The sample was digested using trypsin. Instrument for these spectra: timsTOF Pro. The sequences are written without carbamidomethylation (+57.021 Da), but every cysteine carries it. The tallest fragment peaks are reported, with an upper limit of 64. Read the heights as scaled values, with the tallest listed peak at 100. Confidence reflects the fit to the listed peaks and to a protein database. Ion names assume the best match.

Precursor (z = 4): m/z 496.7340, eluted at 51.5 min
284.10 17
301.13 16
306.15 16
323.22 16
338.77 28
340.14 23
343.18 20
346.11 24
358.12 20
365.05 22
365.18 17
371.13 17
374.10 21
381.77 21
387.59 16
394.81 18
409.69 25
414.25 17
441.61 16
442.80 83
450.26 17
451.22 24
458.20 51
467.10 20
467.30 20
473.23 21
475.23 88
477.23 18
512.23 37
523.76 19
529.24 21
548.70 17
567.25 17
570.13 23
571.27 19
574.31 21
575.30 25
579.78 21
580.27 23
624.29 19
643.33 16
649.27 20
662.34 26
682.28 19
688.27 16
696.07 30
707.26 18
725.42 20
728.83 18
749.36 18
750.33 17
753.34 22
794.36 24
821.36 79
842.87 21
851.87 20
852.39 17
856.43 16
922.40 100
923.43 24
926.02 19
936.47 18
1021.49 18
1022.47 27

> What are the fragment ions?
- 475.23: y3
- 574.31: y4
- 821.36: y6
- 922.40: y7
- 1021.49: y8
- 579.78: y9++
- 794.36: y13++
- 851.87: y14++
- 512.23: b5
- 643.33: y5-H2O
- 571.27: y9-NH3++
- 842.87: y14-H2O++
- 473.23: b9-H2O++
- 580.27: y9++ 13C

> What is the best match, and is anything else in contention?
PALDDLNSHVTCSVYHR - 0.99